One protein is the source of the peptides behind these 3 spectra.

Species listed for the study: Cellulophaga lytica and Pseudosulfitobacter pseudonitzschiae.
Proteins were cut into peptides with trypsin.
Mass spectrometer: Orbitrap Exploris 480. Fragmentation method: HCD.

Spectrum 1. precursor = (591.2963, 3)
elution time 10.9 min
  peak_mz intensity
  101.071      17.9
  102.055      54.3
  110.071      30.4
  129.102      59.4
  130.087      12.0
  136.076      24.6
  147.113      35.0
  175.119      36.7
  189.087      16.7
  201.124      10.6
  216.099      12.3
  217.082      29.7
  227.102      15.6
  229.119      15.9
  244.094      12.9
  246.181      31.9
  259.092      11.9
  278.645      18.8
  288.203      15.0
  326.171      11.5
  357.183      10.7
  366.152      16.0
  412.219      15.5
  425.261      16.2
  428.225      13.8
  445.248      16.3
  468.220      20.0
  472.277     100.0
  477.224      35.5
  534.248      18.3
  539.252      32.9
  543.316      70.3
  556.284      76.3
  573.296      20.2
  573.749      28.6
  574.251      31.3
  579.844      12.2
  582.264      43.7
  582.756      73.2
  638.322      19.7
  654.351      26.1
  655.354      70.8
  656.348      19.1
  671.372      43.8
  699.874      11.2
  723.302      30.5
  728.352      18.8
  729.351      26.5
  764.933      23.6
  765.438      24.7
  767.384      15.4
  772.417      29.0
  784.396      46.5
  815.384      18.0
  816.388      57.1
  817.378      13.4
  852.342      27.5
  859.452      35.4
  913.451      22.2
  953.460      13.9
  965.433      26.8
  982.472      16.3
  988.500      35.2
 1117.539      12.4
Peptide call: KNNAQVEESTQAPEVK [very likely, 90%]
Assigned peaks:
- 101.071: imm. Q
- 102.055: imm. E
- 129.102: y1-H2O
- 130.087: y1-NH3
- 147.113: y1
- 189.087: internal-ST
- 201.124: internal-VE-CO
- 217.082: internal-ES
- 227.102: internal-PE
- 229.119: internal-VE
- 246.181: y2
- 259.092: internal-EE
- 278.645: b5 2+
- 326.171: internal-PEV
- 428.225: b4
- 472.277: y4
- 543.316: y5
- 556.284: b5
- 638.322: b6-NH3
- 654.351: y6-NH3
- 655.354: b6
- 671.372: y6
- 772.417: y7
- 784.396: b7
- 859.452: y8
- 988.500: y9
- 1117.539: y10

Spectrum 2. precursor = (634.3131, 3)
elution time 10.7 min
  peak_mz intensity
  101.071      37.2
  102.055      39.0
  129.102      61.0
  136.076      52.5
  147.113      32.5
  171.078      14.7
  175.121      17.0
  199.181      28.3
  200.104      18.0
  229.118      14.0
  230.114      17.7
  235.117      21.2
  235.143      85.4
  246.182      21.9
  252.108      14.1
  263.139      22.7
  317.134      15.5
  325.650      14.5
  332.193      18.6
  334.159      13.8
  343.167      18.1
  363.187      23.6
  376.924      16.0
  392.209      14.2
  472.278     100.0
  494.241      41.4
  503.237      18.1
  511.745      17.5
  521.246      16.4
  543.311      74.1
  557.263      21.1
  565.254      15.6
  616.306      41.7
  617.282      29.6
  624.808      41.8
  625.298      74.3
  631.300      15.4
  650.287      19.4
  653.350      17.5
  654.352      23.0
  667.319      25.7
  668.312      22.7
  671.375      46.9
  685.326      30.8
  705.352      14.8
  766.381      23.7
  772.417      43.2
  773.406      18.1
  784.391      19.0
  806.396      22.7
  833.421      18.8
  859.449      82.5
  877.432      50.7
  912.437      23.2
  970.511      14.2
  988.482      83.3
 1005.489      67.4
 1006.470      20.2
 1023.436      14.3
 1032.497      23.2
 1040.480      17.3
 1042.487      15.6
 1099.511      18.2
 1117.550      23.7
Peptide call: EKNNAQVEESTQAPEVK [near certain, 99%]
Assigned peaks:
- 101.071: imm. Q
- 102.055: a1
- 129.102: y1-H2O
- 147.113: y1
- 200.104: internal-AQ
- 229.118: internal-VE
- 230.114: internal-TQ
- 246.182: y2
- 334.159: b6-H2O 2+
- 343.167: b6 2+
- 472.278: y4
- 543.311: y5
- 557.263: b5
- 565.254: b10 2+
- 653.350: y6-H2O
- 654.352: y6-NH3
- 667.319: b6-H2O
- 668.312: b6-NH3
- 671.375: y6
- 685.326: b6
- 766.381: b7-H2O
- 772.417: y7
- 784.391: b7
- 859.449: y8
- 877.432: y16-H2O 2+
- 988.482: y9
- 1042.487: b9
- 1099.511: y10-H2O
- 1117.550: y10

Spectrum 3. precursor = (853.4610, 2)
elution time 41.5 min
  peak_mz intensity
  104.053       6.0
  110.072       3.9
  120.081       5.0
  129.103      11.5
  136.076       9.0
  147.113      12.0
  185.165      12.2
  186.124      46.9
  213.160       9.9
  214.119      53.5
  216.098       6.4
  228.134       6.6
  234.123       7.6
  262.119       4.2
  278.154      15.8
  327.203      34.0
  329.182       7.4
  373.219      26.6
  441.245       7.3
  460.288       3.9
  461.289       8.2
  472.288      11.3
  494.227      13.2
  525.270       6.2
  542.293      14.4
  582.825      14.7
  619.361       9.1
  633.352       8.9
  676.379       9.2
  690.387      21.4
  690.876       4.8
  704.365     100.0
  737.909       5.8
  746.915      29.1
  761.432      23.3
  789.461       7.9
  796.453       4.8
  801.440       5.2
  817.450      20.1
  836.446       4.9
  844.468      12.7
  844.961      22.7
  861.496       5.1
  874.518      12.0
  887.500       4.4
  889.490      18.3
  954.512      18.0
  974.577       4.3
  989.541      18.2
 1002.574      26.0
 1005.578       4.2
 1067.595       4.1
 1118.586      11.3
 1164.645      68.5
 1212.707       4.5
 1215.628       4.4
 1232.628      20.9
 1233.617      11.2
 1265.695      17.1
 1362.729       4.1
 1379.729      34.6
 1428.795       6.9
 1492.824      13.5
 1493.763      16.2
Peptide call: IVNFNEDIAAFVPTR [very likely, 90%]
Assigned peaks:
- 120.081: imm. F
- 185.165: a2
- 213.160: b2
- 327.203: b3
- 373.219: y3
- 472.288: y4
- 619.361: y5
- 690.387: y6
- 761.432: y7
- 874.518: y8
- 989.541: y9
- 1118.586: y10
- 1232.628: y11

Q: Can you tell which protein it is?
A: Small ribosomal subunit protein bS1 (Celly_0178, F0RGI8, Cellulophaga lytica).

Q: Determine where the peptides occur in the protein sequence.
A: EKNNAQVEESTQAPEVK (4-20), KNNAQVEESTQAPEVK (5-20), IVNFNEDIAAFVPTR (512-526).

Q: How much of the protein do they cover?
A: They account for 32 of the protein's 610 residues (5%).